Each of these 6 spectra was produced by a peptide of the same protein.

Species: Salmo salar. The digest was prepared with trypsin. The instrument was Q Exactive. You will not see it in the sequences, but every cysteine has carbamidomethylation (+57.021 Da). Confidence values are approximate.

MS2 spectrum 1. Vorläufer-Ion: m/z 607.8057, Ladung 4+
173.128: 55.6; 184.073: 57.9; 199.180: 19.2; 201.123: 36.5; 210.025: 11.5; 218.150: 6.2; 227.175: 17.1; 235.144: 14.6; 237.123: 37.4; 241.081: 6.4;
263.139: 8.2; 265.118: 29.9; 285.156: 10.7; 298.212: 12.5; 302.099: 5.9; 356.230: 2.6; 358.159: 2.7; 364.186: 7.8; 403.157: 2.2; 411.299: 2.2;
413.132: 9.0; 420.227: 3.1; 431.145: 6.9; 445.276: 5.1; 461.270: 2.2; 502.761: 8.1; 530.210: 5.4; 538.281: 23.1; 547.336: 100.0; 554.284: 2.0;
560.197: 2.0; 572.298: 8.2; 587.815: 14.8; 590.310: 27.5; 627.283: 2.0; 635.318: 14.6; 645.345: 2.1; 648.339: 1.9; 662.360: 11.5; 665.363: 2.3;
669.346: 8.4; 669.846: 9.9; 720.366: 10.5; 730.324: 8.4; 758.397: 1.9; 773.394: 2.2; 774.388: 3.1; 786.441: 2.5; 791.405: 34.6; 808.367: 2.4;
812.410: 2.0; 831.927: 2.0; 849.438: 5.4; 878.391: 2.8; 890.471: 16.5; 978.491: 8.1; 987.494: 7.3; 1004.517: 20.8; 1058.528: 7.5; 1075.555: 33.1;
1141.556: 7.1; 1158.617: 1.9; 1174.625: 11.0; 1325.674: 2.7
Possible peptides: {"SIVEEGDFITYVANVEDPFKR": "secure, 99%"}
Peak annotations:
mz,ion
173.13,a(2)
201.12,b(2)
235.14,internal YV-CO
237.12,internal TY-CO
263.14,internal YV
265.12,internal TY
285.16,internal VAN
302.10,internal EGD
358.16,internal VEE
364.19,internal TYV
502.76,y(8)(2+)
538.28,y(9)(2+)
547.34,y(4)
587.82,y(10)(2+)
662.36,y(5)
669.35,y(11)(2+)
669.85,y(11)(2+)+i
730.32,b(7)
773.39,y(6)-H2O
791.41,y(6)
890.47,y(7)
987.49,y(8)-NH3
1004.52,y(8)
1058.53,y(9)-NH3
1075.56,y(9)
1174.63,y(10)

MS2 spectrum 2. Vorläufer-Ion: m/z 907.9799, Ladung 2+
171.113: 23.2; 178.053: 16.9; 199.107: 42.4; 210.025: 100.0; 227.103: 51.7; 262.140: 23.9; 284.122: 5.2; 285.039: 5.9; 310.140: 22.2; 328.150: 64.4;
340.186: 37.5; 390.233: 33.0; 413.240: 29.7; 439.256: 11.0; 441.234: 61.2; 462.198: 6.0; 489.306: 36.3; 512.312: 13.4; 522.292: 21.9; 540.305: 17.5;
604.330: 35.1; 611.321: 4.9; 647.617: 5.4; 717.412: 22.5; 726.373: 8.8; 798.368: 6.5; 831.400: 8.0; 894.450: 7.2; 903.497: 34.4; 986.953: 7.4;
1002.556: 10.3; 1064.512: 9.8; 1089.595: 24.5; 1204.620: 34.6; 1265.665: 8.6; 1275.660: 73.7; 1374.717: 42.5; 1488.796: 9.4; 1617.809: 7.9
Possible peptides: {"TPELVADSVWIDVKDK": "secure, 99%"}
Peak annotations:
mz,ion
171.11,a(2)
199.11,b(2)
227.10,internal PE
262.14,y(2)
310.14,b(3)-H2O
328.15,b(3)
340.19,internal PEL
390.23,y(3)
413.24,a(4)
439.26,internal PELV
441.23,b(4)
489.31,y(4)
522.29,b(5)-H2O
540.31,b(5)
604.33,y(5)
717.41,y(6)
726.37,b(7)
894.45,b(9)-H2O
903.50,y(7)
1002.56,y(8)
1089.60,y(9)
1204.62,y(10)
1275.66,y(11)
1374.72,y(12)

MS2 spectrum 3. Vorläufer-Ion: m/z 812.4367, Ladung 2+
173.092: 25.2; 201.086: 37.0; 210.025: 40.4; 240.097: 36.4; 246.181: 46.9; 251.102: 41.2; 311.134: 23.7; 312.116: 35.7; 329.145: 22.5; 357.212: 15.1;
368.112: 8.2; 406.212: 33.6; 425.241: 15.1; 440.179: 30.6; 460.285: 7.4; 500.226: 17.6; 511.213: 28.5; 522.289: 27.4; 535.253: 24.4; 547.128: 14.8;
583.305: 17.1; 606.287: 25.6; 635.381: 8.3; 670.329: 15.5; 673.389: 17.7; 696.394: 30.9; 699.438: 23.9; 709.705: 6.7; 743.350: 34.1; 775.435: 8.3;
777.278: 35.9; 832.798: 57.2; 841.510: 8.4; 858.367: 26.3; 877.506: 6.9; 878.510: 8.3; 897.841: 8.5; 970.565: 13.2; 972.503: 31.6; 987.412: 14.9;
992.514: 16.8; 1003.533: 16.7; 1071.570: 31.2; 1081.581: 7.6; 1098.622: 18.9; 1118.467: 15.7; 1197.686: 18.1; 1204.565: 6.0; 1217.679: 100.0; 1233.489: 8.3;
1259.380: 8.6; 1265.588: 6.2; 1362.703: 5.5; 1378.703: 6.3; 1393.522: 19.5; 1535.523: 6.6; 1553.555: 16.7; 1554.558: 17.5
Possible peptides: {"DYKPKDELIFEVK": "secure, 99%"}
Peak annotations:
mz,ion
246.18,y(2)
251.10,a(2)
357.21,y(3)-H2O
522.29,y(4)
583.31,internal PKDEL
635.38,y(5)
673.39,y(11)(2+)
696.39,internal PKDELI
877.51,y(7)
992.51,y(8)
1217.68,y(10)
1378.70,b(11)
Another precursor seems to contribute: EAEQALLQCCDMEDHAECVK (3+, m/z 812.67): b(2) 201.09, y(3) 406.21, y(4) 535.25, y(5) 606.29, y(6) 743.35, y(9) 1118.47, y(10) 1233.49, y(11) 1393.52, y(12) 1553.56

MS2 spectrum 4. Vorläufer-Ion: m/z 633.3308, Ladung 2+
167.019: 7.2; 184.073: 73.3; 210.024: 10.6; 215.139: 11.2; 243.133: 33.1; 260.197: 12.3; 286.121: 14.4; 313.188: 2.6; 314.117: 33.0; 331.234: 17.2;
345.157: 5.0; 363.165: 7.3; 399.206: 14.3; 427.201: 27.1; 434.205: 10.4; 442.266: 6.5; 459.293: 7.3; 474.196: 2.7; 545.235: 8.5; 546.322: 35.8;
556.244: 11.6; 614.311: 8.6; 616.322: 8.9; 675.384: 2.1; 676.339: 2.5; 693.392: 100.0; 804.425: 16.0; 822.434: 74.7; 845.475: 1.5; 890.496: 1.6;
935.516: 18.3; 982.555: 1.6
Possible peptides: {"CGLLEFSQALK": "secure, 99%"}
Peak annotations:
mz,ion
215.14,internal LE-CO
243.13,internal LE
260.20,y(2)
313.19,internal QAL
331.23,y(3)
345.16,internal FSQ-H2O
363.17,internal FSQ
434.21,internal FSQA
442.27,y(4)-NH3
459.29,y(4)
546.32,y(5)
675.38,y(6)-H2O
693.39,y(6)
804.43,y(7)-H2O
822.43,y(7)
935.52,y(8)

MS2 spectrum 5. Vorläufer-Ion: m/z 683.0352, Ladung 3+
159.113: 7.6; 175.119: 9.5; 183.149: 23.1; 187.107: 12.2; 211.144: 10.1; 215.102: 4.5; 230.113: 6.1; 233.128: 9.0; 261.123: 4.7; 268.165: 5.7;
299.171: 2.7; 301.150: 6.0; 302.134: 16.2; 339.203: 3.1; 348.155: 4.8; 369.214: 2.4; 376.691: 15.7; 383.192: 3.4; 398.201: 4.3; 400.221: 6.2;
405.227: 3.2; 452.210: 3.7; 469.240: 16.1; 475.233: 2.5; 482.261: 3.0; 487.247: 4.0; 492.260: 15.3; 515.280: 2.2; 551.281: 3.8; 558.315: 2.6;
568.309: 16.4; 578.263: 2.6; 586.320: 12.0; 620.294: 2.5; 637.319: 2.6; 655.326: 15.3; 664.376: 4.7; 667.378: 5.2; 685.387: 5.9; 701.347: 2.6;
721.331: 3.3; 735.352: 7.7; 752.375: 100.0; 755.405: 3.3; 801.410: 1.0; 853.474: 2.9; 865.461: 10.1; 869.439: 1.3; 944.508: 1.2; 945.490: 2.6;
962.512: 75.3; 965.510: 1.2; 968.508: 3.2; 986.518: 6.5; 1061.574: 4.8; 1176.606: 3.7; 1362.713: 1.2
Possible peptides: {"VSVTQAVSVDVPLPYSMVR": "secure, 99%"}
Peak annotations:
mz,ion
159.11,a(2)
175.12,y(1)
183.15,internal PL-CO
187.11,b(2)
211.14,internal PL
215.10,internal VD
230.11,internal TQ
233.13,internal PY-CO
261.12,internal PY
268.17,b(3)-H2O
299.17,internal QAV
301.15,internal TQA
302.13,internal SVD
348.16,internal PYS
369.21,b(4)-H2O
376.69,y(6)(2+)
400.22,internal VTQA
405.23,y(3)
475.23,y(4)-NH3
492.26,y(4)
515.28,b(5)
568.31,b(6)-H2O
578.26,internal PYSMV
586.32,b(6)
655.33,y(5)
667.38,b(7)-H2O
685.39,b(7)
735.35,y(6)-NH3
752.38,y(6)
853.47,b(9)-H2O
865.46,y(7)
944.51,y(8)-H2O
945.49,y(8)-NH3
962.51,y(8)
965.51,y(18)-H2O(2+)
968.51,b(10)-H2O
986.52,b(10)
1061.57,y(9)
1176.61,y(10)
1362.71,y(12)

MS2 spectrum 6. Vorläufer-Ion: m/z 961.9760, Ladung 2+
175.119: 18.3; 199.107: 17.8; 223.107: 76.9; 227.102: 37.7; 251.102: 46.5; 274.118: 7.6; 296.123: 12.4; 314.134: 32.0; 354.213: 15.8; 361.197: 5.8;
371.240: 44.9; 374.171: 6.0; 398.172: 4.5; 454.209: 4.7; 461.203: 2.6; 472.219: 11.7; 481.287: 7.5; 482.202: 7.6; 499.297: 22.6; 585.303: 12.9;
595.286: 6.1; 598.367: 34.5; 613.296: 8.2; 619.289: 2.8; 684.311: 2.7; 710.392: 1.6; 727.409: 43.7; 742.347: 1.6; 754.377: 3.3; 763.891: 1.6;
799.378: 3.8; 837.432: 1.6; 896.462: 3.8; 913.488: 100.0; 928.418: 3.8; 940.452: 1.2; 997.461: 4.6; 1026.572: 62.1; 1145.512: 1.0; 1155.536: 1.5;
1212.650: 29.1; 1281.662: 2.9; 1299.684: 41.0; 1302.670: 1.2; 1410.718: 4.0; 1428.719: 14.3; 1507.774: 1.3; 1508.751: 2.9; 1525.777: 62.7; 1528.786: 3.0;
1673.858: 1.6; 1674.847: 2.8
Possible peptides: {"SYFPESWLWEVQPVR": "secure, 99%"}
Peak annotations:
mz,ion
175.12,y(1)
199.11,internal PE-CO
223.11,a(2)
227.10,internal PE
251.10,b(2)
274.12,internal SW
296.12,internal PES-H2O
314.13,internal PES
354.21,y(3)-NH3
371.24,y(3)
374.17,internal FPE
398.17,b(3)
461.20,internal FPES
481.29,y(4)-H2O
499.30,y(4)
598.37,y(5)
613.30,internal PESWL
727.41,y(6)
799.38,internal PESWLW
896.46,y(7)-NH3
913.49,y(7)
1026.57,y(8)
1212.65,y(9)
1281.66,y(10)-H2O
1299.68,y(10)
1410.72,y(11)-H2O
1428.72,y(11)
1507.77,y(12)-H2O
1508.75,y(12)-NH3
1525.78,y(12)

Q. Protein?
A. Complement C5 isoform X1 (c5, A0A1S3PRG9).